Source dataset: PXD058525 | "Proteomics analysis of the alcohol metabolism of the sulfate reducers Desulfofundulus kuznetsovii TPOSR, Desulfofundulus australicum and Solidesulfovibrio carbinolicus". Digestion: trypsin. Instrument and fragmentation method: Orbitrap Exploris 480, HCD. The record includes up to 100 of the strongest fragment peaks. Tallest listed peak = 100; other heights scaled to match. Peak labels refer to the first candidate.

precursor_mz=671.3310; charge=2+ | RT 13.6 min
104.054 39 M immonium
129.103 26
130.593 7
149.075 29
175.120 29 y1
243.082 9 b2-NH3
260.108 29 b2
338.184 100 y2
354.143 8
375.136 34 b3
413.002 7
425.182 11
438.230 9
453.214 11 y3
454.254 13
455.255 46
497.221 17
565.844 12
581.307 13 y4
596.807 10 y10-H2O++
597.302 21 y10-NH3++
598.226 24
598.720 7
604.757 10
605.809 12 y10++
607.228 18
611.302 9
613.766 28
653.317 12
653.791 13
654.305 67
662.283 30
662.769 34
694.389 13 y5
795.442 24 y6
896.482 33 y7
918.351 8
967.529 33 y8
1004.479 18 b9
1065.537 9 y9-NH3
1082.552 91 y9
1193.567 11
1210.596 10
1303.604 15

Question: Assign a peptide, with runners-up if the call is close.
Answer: MQDATTLKDYR - confident, 99%

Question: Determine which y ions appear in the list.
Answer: y1, y2, y3, y4, y5, y6, y7, y8, y9 and y10.